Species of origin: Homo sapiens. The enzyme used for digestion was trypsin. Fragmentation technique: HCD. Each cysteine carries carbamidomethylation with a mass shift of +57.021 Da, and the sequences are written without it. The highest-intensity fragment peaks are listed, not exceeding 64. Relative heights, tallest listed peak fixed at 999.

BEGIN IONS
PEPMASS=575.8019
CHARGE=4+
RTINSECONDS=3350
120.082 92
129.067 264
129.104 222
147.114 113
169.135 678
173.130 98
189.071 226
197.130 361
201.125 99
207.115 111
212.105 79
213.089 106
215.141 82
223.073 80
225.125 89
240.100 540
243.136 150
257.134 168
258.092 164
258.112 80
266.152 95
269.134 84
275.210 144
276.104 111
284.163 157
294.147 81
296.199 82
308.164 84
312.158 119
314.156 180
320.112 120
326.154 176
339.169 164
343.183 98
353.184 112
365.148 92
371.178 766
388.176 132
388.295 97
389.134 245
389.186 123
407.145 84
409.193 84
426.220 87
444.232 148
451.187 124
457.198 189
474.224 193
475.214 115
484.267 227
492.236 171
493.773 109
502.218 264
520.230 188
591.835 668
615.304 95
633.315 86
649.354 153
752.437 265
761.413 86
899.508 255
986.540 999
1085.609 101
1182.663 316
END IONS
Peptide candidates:
1. MGMSIIEQLDPVSFSNYLKK, almost certain
Theoretical neutral mass: 2299.1592 Da
Intensity explained: 49%
From protein: Protein MEMO1 (MEMO1, Q9Y316)
Residues: 219-238
Taxon: Homo sapiens
Order not fixed by the main ion series: M1-G2, E7-L9, S15-Y17
Peak labels:
120.08: immonium F
129.10: y1-H2O
147.11: y1
189.07: b2
258.09: internal GMS-H2O
266.15: internal PVS-H2O
275.21: y2
276.10: internal GMS
284.16: internal PVS
312.16: internal DPV
320.11: b3
365.15: internal SNY
388.30: y3
389.13: b4-H2O
389.19: internal GMSI
407.15: b4
492.24: a5
493.77: y8++
502.22: b5-H2O
520.23: b5
591.84: y10++
615.30: b6-H2O
633.32: b6
649.35: y11++
752.44: y6
761.41: y13-NH3++
899.51: y7
986.54: y8
1085.61: y9
1182.66: y10